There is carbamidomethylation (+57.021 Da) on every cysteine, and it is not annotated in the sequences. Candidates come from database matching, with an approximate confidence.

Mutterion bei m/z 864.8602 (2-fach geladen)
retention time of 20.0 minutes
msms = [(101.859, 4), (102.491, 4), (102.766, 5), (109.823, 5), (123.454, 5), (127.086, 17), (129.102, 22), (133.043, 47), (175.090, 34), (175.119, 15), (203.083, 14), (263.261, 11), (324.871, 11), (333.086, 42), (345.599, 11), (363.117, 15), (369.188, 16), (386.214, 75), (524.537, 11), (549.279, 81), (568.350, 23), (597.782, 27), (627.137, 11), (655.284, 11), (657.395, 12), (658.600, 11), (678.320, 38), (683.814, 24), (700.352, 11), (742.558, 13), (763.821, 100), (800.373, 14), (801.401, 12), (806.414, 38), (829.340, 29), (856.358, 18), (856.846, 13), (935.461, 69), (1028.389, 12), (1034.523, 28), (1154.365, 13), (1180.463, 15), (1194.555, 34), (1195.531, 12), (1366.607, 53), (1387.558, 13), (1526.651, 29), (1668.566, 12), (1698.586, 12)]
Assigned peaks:
175.119 y1+
386.214 y3+
549.279 y4+
678.320 y5+
806.414 y6+
935.461 y7+
1034.523 y8+
1194.555 y9+
597.782 y9++
1366.607 y11+
683.814 y11++
1526.651 y12+
763.821 y12++
829.340 y13++
203.083 b2+
363.117 b3+
369.188 y3-NH3+
175.090 a2+
856.358 precursor-NH3++
333.086 internal CGD
133.043 imm C(cam)
Top candidate: AMCGDCVEKEYPNR - very strong
Monoisotopic mass: 1727.7066 Da | Share of listed intensity explained: 72% | Observed mass: 1727.706 Da

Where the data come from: The sample: run type: standard. Note that fragmentation was by HCD. Source: synthetic peptides.